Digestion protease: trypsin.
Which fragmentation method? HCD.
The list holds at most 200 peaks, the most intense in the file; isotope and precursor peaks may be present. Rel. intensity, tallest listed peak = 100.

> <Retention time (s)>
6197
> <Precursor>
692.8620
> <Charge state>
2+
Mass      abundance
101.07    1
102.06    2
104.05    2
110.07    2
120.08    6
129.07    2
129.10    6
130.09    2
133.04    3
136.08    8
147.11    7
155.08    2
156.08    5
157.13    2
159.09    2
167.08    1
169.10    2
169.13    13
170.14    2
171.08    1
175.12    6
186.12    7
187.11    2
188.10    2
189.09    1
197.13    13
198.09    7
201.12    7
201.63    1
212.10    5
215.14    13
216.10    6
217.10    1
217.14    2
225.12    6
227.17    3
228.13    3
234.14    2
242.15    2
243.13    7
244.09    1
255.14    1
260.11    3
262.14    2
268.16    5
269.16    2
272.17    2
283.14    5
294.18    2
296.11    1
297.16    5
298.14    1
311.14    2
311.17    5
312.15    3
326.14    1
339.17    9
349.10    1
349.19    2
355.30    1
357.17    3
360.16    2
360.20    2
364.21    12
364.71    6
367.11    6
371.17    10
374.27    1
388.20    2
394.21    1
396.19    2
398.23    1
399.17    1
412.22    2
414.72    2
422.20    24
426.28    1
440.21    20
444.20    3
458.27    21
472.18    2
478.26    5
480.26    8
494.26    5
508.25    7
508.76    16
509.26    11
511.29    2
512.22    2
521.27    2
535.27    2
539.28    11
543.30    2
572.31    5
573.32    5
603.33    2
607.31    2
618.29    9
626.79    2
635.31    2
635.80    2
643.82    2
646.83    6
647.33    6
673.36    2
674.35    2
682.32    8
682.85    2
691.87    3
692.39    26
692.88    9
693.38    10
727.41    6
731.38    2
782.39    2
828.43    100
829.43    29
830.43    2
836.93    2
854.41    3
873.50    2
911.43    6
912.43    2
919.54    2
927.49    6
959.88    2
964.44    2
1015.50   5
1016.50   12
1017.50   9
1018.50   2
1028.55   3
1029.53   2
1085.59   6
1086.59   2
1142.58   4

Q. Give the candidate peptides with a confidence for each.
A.
1. ELNTVPIC[+57.0215]PVDK, 99%

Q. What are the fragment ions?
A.
102.06: a1+
129.10: y1-H2O+
130.09: y1-NH3+
133.04: Imm-C(cam)
147.11: y1+
215.14: a2+
225.12: b2-H2O+
243.13: b2+
262.14: y2+
312.15: internal PVD
339.17: b3-H2O+
357.17: b3+
371.17: internal PIC[+57.0215]
412.22: internal NTVP
414.72: y7++
440.21: b4-H2O+
458.27: y4+
472.18: internal C[+57.0215]PVD
539.28: b5-H2O+
618.29: y5+
682.32: internal PIC[+57.0215]PVD
731.38: y6+
828.43: y7+
829.43: y7+ M+1
830.43: y7+ M+2
927.49: y8+
1028.55: y9+
1142.58: y10+
Probably mixed in: AVPVPNMTPSGVGR (2+, m/z 691.37): y1+ 175.12, b3+ 268.16, y6+ 572.31, y7+ 673.36, y10+ 1015.50